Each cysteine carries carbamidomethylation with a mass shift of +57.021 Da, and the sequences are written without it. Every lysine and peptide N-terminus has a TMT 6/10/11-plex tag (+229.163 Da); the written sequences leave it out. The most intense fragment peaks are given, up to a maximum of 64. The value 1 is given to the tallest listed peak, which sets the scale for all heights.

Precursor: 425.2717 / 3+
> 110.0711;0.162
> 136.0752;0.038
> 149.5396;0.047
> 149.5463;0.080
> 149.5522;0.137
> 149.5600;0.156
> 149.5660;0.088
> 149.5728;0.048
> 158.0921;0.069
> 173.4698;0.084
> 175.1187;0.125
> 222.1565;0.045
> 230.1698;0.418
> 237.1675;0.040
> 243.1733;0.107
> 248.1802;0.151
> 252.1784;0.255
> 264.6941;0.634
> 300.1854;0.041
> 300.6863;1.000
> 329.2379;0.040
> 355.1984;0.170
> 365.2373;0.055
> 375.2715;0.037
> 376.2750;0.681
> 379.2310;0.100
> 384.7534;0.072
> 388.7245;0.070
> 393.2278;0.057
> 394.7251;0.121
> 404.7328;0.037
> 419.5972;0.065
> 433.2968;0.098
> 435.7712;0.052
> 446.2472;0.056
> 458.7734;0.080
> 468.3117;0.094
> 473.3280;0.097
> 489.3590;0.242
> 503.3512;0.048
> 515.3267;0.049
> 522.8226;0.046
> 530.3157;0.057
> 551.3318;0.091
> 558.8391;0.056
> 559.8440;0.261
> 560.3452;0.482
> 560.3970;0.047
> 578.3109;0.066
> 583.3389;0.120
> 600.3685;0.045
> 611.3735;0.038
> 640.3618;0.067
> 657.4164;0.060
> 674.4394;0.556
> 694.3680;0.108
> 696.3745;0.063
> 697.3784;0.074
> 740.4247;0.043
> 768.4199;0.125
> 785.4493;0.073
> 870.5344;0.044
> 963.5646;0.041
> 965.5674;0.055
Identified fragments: {"y1": 376.28, "y2": 489.36, "y4": 674.44, "b2 2+": 243.17, "b3": 600.37, "b3 2+": 300.69, "b5": 785.45, "b5 2+": 393.23, "y4-NH3": 657.42, "b2-NH3": 468.31, "b3-NH3": 583.34, "b4-NH3": 640.36, "b5-NH3": 768.42, "p-NH3 3+": 419.60, "intact tag": 230.17}
Shortlist:
* RVDGQIK | 0.90
PTMs: only the fixed ones; Monoisotopic mass: 1272.7920 Da; Error: +1.0 ppm; Bonds covered: 4 of 6; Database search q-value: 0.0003; Protein match: Fatty acid desaturase domain-containing protein (CTHT_0071750, G0SFQ7); Protein positions: 14-20; Organism: Chaetomium thermophilum; Measured neutral mass: 1272.793 Da; Order not shown by the fragments: R1-V2, G4-Q5

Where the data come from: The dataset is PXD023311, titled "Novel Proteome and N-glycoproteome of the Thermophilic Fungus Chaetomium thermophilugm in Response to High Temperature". The sample originates from Thermochaetoides thermophila. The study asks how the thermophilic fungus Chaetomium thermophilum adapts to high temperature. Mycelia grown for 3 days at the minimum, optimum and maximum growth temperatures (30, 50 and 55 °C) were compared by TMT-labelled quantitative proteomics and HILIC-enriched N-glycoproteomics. Enzymatic digestion was performed using trypsin. The measurements used Q Exactive Plus as the mass spectrometer and HCD for fragmentation.